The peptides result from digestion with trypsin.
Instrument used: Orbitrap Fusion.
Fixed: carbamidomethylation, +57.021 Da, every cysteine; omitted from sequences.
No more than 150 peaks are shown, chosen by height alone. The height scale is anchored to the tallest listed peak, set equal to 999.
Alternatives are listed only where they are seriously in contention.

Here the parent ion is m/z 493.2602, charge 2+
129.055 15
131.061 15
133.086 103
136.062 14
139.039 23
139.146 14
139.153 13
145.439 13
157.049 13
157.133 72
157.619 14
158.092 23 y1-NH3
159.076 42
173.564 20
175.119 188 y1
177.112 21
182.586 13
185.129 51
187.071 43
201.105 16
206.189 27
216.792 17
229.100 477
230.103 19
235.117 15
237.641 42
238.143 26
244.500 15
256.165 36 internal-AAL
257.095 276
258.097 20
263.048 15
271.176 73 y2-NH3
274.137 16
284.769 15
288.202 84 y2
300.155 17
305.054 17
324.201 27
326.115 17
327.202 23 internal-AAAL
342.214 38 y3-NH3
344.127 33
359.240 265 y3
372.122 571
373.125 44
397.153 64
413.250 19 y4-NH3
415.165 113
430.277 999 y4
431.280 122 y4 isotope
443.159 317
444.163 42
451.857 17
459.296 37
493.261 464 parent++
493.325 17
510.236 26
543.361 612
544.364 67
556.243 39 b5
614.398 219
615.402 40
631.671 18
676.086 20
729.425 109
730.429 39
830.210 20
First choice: [Gln->pyro-Glu]-QLEMAAALR [good, 95%]
Elemental formula: C42H72N12O13S
Precursor error: -0.4 ppm
Share of listed intensity explained: 37%
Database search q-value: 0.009
Observed mass: 984.506 Da